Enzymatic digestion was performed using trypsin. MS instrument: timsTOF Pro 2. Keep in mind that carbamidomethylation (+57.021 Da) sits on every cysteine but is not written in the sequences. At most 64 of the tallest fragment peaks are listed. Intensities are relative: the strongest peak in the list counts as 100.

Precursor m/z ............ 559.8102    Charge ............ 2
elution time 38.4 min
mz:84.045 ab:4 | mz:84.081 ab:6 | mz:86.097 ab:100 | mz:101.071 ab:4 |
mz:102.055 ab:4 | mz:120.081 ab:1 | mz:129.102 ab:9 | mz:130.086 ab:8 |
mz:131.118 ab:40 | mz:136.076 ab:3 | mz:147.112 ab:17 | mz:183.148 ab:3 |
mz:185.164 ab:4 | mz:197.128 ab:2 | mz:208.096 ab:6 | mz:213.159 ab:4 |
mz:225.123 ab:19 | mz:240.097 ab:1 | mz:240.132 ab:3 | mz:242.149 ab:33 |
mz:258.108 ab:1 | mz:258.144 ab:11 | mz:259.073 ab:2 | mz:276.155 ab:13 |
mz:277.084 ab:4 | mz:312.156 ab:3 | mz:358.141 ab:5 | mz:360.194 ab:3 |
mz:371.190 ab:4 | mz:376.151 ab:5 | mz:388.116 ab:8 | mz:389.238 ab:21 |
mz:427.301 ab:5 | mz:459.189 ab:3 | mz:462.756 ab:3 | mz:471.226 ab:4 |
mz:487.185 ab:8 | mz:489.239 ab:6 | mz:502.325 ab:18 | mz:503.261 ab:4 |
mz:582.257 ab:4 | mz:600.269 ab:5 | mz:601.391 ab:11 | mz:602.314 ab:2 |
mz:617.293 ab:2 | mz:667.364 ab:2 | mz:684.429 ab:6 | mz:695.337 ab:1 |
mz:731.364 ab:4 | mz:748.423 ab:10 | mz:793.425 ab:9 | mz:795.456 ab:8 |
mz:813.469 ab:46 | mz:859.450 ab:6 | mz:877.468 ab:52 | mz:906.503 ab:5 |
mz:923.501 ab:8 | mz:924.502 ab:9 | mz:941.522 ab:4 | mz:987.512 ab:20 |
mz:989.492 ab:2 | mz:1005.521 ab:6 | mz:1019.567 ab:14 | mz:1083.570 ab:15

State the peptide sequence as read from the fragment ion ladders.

Neutral mass 1117.606 Da (precursor m/z 559.8102, 2+).

y ladder from the C-terminus, baseline water + proton = 19.018:
y1 147.112: +128.094 = K
y2 276.155: +129.043 = E
y3 389.238: +113.083 = L/I
y4 502.325: +113.087 = L/I
y5 601.391: +99.066 = V
y6 748.423: +147.032 = M(+15.99)
y7 877.468: +129.045 = E
y8 1005.521: +128.053 = Q
Mass difference, last y ion to MH+: 113.09 = L/I

The b ions, taken from the N-terminus, build up from a proton (1.007):
b2 242.149: +241.142 = possibly L/I + Q
b3 371.190: +129.041 = E
b5 617.293: +246.103 = possibly M(+15.99) + V

matched_peptide = LQEM[Oxidation]VLLEK; calculated_mass = 1117.605 Da. These steps cannot tell L from I.

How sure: 99%
Annotated peaks:
  84.045 Imm-E-18
  84.081 Imm-K-17
  86.097 Imm-L/I
  101.071 Imm-Q
  102.055 Imm-E
  129.102 y1-18
  130.086 y1-17
  147.112 y1
  185.164 internal-VL-28
  213.159 internal-VL
  225.123 b2-17
  240.097 internal-QE-18
  242.149 b2
  258.108 internal-QE
  258.144 y2-18
  259.073 internal-EM[Oxidation]-18
  276.155 y2
  277.084 internal-EM[Oxidation]
  358.141 internal-EM[Oxidation]V-18
  360.194 internal-M[Oxidation]VL
  371.190 b3
  376.151 internal-EM[Oxidation]V
  389.238 y3
  489.239 internal-EM[Oxidation]VL
  502.325 y4
  503.261 y8^2
  600.269 b5-17
  601.391 y5
  617.293 b5
  684.429 y6-64
  748.423 y6
  813.469 y7-64
  859.450 y7-18
  877.468 y7
  941.522 y8-64
  987.512 y8-18
  1005.521 y8